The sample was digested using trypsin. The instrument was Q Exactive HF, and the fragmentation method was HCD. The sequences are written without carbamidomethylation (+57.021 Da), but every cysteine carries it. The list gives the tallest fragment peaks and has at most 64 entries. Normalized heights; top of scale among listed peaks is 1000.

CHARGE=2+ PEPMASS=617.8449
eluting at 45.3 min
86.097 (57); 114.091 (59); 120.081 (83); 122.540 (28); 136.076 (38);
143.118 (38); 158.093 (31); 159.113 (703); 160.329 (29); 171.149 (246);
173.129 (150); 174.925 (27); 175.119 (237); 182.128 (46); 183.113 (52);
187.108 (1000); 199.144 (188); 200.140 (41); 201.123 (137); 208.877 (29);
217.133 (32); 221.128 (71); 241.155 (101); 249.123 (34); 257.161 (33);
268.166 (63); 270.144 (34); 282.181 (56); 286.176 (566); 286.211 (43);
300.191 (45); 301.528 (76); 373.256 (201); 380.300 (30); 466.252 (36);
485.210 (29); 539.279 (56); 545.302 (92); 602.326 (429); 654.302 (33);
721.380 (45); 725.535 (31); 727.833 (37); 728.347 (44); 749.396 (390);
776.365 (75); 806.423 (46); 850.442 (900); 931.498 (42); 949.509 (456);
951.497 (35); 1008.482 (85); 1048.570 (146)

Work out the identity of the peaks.
- y1, 175.119
- y3, 373.256
- y5, 545.302
- y6, 602.326
- y7, 749.396
- y8, 850.442
- y9, 949.509
- y10, 1048.570
- b2, 187.108
- b3, 286.176
- y1-17, 158.093
- y2-17, 257.161
- y9-18, 931.498
- y9-18(2+), 466.252
- b3-18, 268.166
- a2, 159.113
- internal VV-28, 171.149
- internal VT-28, 173.129
- internal VT-18, 183.113
- internal VV, 199.144
- internal VT, 201.123
- internal TF-28, 221.128
- internal TF, 249.123
- internal VVT-18, 282.181
- internal VVT, 300.191
- imm(F), 120.081

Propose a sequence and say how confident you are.
SVVVTFGGDVVR [99%]

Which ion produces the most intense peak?
m/z 187.108 = b2; the first 2 residues (SV), charge 1+.

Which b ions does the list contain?
b2 and b3.

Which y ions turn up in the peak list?
y1, y3, y5, y6, y7, y8, y9 and y10.

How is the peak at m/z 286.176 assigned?
The annotation at m/z 286.176 is b3, which stands for the first 3 residues (SVV), charge 1+.